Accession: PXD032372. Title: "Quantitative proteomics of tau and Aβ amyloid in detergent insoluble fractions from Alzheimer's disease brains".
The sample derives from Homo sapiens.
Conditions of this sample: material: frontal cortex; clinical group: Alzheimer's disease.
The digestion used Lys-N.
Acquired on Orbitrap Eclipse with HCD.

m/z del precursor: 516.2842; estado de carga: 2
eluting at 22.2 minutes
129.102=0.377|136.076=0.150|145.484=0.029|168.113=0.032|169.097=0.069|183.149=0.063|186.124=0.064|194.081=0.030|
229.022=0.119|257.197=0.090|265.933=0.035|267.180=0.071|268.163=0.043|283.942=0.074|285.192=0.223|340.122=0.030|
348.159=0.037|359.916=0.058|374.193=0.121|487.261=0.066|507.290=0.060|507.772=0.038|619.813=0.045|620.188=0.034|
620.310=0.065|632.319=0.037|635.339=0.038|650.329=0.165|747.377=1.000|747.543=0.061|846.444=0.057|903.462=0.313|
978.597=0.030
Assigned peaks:
| m/z | ion |
|---|---|
| 136.08 | immonium Y |
| 168.11 | b2-H2O |
| 169.10 | b2-NH3 |
| 186.12 | b2 |
| 257.20 | a3 |
| 267.18 | b3-H2O |
| 268.16 | b3-NH3 |
| 285.19 | b3 |
| 374.19 | y6^2 |
| 487.26 | y4 |
| 507.77 | parent-NH3^2 |
| 632.32 | y5-H2O |
| 650.33 | y5 |
| 747.38 | y6 |
| 846.44 | y7 |
| 903.46 | y8 |
Peptide call: KGVPYSQRP
Estimated probability: 0.99
Calculated mass: 1030.5560 Da | Error: -2.1 ppm | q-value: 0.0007 | Measured neutral mass: 1030.554 Da | Order taken from the database: S6-P9